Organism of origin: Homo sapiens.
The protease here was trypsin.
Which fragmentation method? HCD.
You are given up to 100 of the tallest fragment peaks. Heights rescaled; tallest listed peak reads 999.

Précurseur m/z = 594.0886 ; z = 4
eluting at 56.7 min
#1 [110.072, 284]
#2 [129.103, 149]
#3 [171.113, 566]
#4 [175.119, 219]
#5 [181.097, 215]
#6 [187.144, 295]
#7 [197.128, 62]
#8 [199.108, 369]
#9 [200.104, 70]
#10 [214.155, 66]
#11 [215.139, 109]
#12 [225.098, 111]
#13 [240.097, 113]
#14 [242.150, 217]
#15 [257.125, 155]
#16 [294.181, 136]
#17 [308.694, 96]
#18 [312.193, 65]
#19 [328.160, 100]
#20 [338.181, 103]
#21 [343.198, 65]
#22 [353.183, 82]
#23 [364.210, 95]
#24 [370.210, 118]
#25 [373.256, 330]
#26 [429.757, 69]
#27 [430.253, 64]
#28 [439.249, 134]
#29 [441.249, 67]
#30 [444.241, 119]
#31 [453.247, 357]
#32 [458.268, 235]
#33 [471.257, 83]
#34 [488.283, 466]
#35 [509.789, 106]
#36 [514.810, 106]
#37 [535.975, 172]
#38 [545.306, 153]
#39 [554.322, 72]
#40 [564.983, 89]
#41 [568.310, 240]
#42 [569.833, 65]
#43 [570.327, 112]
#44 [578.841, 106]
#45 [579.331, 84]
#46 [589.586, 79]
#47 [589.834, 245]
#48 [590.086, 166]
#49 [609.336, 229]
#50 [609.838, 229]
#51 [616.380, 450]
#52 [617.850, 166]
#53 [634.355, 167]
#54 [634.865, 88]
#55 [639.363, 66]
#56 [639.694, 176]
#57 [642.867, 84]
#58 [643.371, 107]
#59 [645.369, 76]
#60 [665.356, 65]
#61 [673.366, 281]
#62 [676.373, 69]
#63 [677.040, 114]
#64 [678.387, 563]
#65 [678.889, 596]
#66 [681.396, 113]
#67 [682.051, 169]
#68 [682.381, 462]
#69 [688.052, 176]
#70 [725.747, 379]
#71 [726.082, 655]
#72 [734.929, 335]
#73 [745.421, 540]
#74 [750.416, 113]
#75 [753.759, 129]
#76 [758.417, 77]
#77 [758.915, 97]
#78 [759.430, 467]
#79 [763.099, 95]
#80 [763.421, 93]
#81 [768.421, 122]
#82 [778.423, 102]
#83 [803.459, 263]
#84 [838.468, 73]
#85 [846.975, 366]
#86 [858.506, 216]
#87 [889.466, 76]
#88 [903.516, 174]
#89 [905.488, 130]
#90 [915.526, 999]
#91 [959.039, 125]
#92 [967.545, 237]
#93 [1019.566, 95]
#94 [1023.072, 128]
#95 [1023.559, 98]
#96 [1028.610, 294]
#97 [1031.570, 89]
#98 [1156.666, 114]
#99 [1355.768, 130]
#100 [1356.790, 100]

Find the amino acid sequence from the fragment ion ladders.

Precursor m/z = 594.0886, charge = 4+, neutral mass = 2372.325 Da.

From the C-terminus, the y series, with water plus one proton (19.018) as its origin:
y1 175.119: +156.101 = R
y3 373.256: +198.137 = a mass that would fit V + V
y4 488.283: +115.027 = D
y5 616.380: +128.097 = K
y6 745.421: +129.041 = E
y7 858.506: +113.085 = L/I
y8 915.526: +57.020 = G
y9 1028.610: +113.084 = L/I
y10 1156.666: +128.056 = Q
y12 1355.768: +199.102 = a gap that may be A + Q (this step gives no order)
What remains between the final y ion and the whole peptide (MH+)? 1017.56 = a gap, left open

b ladder (N-terminus first), start = proton (1.007):
b2 199.108: +198.101 = a gap that may be P + T (this step gives no order)
b3 312.193: +113.085 = L/I
b5 568.310: +256.117 = a mass that would fit Q + Q
b6 681.396: +113.086 = L/I
b7 768.421: +87.025 = S
b8 905.488: +137.067 = H

b 905.488 plus y 1355.768 differs from the neutral mass plus two protons by 113.08 = L/I

Putting the steps together: [198.101 Da]L[256.117 Da]LSHL[199.102 Da]QLGLEKD[198.137 Da]R. This is not a full sequence. L = Leu or Ile.

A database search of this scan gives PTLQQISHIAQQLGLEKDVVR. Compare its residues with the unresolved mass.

198.101 = PT (calculated 198.100)
256.117 = QQ (calculated 256.117)
199.102 = AQ (calculated 199.096)
198.137 = VV (calculated 198.137)
Peptide mass: 2372.318 Da (calculated).

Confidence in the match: 0.99
Assignments:
* 110.072 = imm. H
* 171.113 = a2
* 175.119 = y1
* 181.097 = b2-H2O
* 187.144 = internal TL-CO
* 197.128 = internal TL-H2O
* 199.108 = b2
* 200.104 = internal AQ
* 214.155 = internal LQ-CO
* 215.139 = internal TL
* 225.098 = internal SH
* 242.150 = internal LQ
* 257.125 = internal QQ
* 294.181 = b3-H2O
* 308.694 = y5++
* 312.193 = b3
* 328.160 = internal AQQ
* 338.181 = internal ISH
* 343.198 = internal TLQ
* 364.210 = y6-H2O++
* 370.210 = internal LQQ
* 373.256 = y3
* 429.757 = y7++
* 441.249 = internal IAQQ
* 444.241 = b8-H2O++
* 453.247 = b8++
* 458.268 = y8++
* 471.257 = y4-NH3
* 488.283 = y4
* 509.789 = b9++
* 514.810 = y9++
* 535.975 = y14+++
* 545.306 = b10++
* 564.983 = y15+++
* 568.310 = b5
* 569.833 = y10-H2O++
* 570.327 = y10-NH3++
* 578.841 = y10++
* 589.586 = precursor-H2O++++
* 589.834 = precursor-NH3++++
* 590.086 = precursor-NH3++++ isotope
* 609.336 = b11++
* 609.838 = b11++ isotope
* 616.380 = y5
* 634.355 = y11-NH3++
* 642.867 = y11++
* 643.371 = y11++ isotope
* 645.369 = y17+++
* 673.366 = b12++
* 678.387 = y12++
* 678.889 = y12++ isotope
* 681.396 = b6
* 688.052 = y18+++
* 725.747 = y19+++
* 726.082 = y19+++ isotope
* 734.929 = y13++
* 745.421 = y6
* 750.416 = b7-H2O
* 758.417 = b14++
* 758.915 = b14++ isotope
* 759.430 = y20+++
* 768.421 = b7
* 803.459 = y14++
* 838.468 = y15-NH3++
* 846.975 = y15++
* 858.506 = y7
* 903.516 = y16++
* 905.488 = b8
* 915.526 = y8
* 959.039 = y17-NH3++
* 967.545 = y17++
* 1028.610 = y9
* 1031.570 = y18++
* 1156.666 = y10
* 1355.768 = y12